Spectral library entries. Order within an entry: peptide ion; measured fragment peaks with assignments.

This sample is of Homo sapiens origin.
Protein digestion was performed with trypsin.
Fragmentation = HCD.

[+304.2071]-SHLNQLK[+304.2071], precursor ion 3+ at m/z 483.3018
110.071	75	imm. H
110.076	4	?
111.055	5	?
120.069	7	?
120.081	5	?
136.075	7	?
141.102	5	?
147.113	4	?
170.092	4	?
175.119	7	?
183.113	5	?
197.129	5	?
227.752	13	?
228.134	5	int. LN
230.172	9	?
233.182	6	?
236.155	4	?
242.156	8	?
243.109	10	int. NQ
251.161	71	?
256.153	6	b2-H2O^2
265.157	52	b2^2
292.241	4	?
293.161	5	?
305.216	22	tag ion
307.702	8	?
321.700	17	b3^2
323.228	5	?
337.731	6	?
339.167	4	?
374.238	6	?
378.722	50	b4^2
386.240	7	?
387.236	19	?
387.287	5	?
388.291	9	?
392.249	46	b1
420.244	8	?
426.776	9	?
433.274	10	?
434.234	4	b5-NH3^2
442.751	20	b5^2
450.315	6	?
451.323	90	y1
461.306	6	?
468.265	6	?
501.313	26	a2
511.299	14	b2-H2O
529.308	100	b2
546.357	6	?
564.407	44	y2
614.400	5	a3
642.391	12	b3
674.454	5	y3-H2O
675.439	15	y3-NH3
692.470	8	y3
717.461	5	?
728.442	5	a4
733.370	5	?
756.438	11	b4
771.472	4	?
789.482	4	y4-NH3
806.508	10	y4
884.501	4	b5
Reliability: confident

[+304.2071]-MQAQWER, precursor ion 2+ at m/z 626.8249
112.087	6	imm. R-NH3
116.071	5	?
121.280	3	?
121.391	4	?
121.502	3	?
121.726	2	?
121.837	3	?
121.949	3	?
122.060	2	?
158.092	7	y1-NH3
159.091	24	imm. W
175.119	51	y1
200.103	5	?
230.172	4	?
269.124	6	?
282.661	3	?
287.134	5	y2-NH3
298.119	3	?
304.161	4	y2
305.215	3	tag ion
310.151	2	?
311.134	3	?
316.129	4	?
318.180	3	?
328.162	5	int. QAQ
408.261	4	a1
436.256	14	b1
455.204	2	?
456.186	5	?
473.214	8	y3-NH3
490.240	7	y3
536.321	2	a2
564.315	17	b2
601.272	3	y4-NH3
607.357	3	a3
618.298	4	y4
635.351	16	b3
652.378	3	?
689.336	7	y5
735.413	5	a4
763.410	28	b4
800.368	3	y6-NH3
817.394	9	y6
918.391	3	?
921.493	3	a5
948.432	5	?
949.486	5	b5
1020.468	5	?
1023.476	7	?
1073.485	5	?
1074.479	13	?
1078.498	9	?
1079.495	10	?
1080.495	10	?
1090.507	29	?
1091.505	79	?
1092.504	100	?
1095.514	54	?
1096.517	62	?
1097.521	69	?
1118.500	2	?
1119.500	5	?
1120.498	5	?
1124.512	5	?
Reliability: confident

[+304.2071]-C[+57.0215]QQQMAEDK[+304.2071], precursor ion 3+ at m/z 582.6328
116.016	6	?
146.092	8	?
167.081	7	?
175.089	5	int. MA-CO
175.118	18	?
201.087	9	int. AE
203.084	6	int. MA
219.128	6	?
227.753	6	?
230.171	15	?
233.127	6	?
233.182	8	?
239.113	6	?
240.097	43	?
241.640	6	?
251.653	17	?
257.124	13	int. QQ
297.156	37	?
305.215	23	tag ion
305.669	25	?
322.243	9	?
351.130	14	?
352.673	9	?
360.257	6	?
361.186	37	?
369.699	10	?
374.237	9	?
388.289	12	?
408.188	8	?
416.703	6	?
425.215	23	?
437.252	9	a1
451.321	58	y1
465.246	100	b1
482.273	25	?
490.733	7	?
502.295	6	?
550.837	6	?
565.311	10	a2
566.348	54	y2
593.304	69	b2
610.331	7	?
677.378	15	y3-H2O
693.371	12	a3
695.390	45	y3
696.404	8	?
721.363	50	b3
738.392	9	?
766.427	44	y4
793.903	13	?
795.915	9	?
796.418	10	?
821.423	6	a4
832.400	6	b4-NH3
849.422	37	b4
897.470	18	y5
991.531	5	?
1002.539	10	?
1003.536	21	?
1007.547	8	?
1008.555	14	?
1425.661	8	?
1427.668	7	?
1433.691	8	?
Reliability: confident

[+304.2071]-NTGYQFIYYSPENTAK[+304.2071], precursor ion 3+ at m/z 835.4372
110.071	10	?
120.081	79	imm. F
136.075	100	imm. Y
157.097	6	int. SP-CO
175.119	4	?
181.097	4	?
185.092	5	int. SP
199.107	14	int. PE-CO
216.097	4	int. NT
227.102	18	int. PE
230.171	5	?
233.164	6	?
233.182	6	?
251.102	5	int. YS
280.162	4	?
289.167	5	?
292.129	9	int. YQ
296.124	4	?
299.139	9	int. YY-CO
305.215	9	tag ion
327.133	8	int. YY
341.145	12	int. PEN
356.701	4	?
370.700	22	?
379.213	6	?
388.288	6	?
404.285	6	?
414.166	4	int. YYS
419.259	10	b1
434.729	19	?
442.193	4	int. PENT
451.321	46	y1
473.272	3	y6-H2O^2
473.765	6	y6-NH3^2
482.275	9	y6^2
508.263	25	?
520.306	7	b2
522.358	41	y2
577.328	54	b3
623.407	19	y3
705.373	7	?
712.396	7	a4
719.449	6	?
720.425	8	y4-NH3
737.449	23	y4
740.391	38	b4
757.419	4	?
840.455	7	a5
848.479	4	y5-H2O
866.491	9	y5
868.449	90	b5
945.533	4	y6-H2O
946.525	8	y6-NH3
963.543	40	y6
987.522	11	a6
1015.517	64	b6
1050.576	12	y7
1100.604	4	a7
1101.606	4	a7+i
1128.602	26	b7
1213.635	5	y8
1291.665	7	b8
1292.666	10	b8+i
1377.699	4	?
Reliability: confident